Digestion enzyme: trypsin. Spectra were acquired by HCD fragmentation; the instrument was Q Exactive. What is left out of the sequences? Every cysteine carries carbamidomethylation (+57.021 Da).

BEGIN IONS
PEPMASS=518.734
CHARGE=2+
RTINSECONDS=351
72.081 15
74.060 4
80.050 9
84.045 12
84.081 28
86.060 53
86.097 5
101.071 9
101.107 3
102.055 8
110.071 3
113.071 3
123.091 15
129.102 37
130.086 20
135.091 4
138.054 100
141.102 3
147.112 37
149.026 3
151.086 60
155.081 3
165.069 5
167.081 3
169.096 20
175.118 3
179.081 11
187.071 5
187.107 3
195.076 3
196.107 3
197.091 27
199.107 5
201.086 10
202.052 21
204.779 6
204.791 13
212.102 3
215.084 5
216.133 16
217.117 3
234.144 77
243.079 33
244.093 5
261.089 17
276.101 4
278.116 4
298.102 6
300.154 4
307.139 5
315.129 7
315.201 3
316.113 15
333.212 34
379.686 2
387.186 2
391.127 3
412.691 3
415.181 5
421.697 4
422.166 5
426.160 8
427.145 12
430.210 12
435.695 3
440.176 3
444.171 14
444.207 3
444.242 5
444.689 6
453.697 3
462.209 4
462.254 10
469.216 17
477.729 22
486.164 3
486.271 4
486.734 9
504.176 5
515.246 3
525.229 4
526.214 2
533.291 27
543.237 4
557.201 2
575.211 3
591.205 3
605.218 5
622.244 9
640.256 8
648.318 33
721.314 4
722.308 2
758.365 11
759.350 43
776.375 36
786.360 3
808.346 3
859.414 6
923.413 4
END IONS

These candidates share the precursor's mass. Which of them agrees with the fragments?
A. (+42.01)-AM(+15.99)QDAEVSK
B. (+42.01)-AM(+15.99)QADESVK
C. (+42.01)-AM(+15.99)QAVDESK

Candidate A. Count of matched b and y ions: 12 for A, 9 for B and 7 for C.

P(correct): 90%
Assigned peaks:
mz,ion
147.112,y1+
234.144,y2+
333.212,y3+
462.254,y4+
533.291,y5+
648.318,y6+
776.375,y7+
923.413,y8+
462.209,y8++
261.089,b2+
504.176,b4+
575.211,b5+
129.102,y1-H2O+
130.086,y1-NH3+
216.133,y2-H2O+
217.117,y2-NH3+
315.201,y3-H2O+
444.242,y4-H2O+
758.365,y7-H2O+
759.350,y7-NH3+
379.686,y7-H2O++
859.414,y8-CH4SO+
430.210,y8-CH4SO++
453.697,y8-NH3++
197.091,b2-CH4SO+
243.079,b2-H2O+
440.176,b4-CH4SO+
486.164,b4-H2O+
557.201,b5-H2O+
640.256,b6-CH4SO+
86.060,a1+
486.734,parent-CH4SO++
169.096,int. VS-H2O
187.071,int. DA
187.107,int. VS
201.086,int. AE
244.093,int. QD
276.101,int. M(+15.99)Q
298.102,int. DAE-H2O
300.154,int. AEV
315.129,int. QDA
316.113,int. DAE
387.186,int. AEVS
391.127,int. M(+15.99)QD
415.181,int. DAEV
444.171,int. QDAE
72.081,V immonium
84.045,E-H2O immonium
84.081,K-NH3 immonium
101.071,Q immonium
101.107,K immonium
102.055,E immonium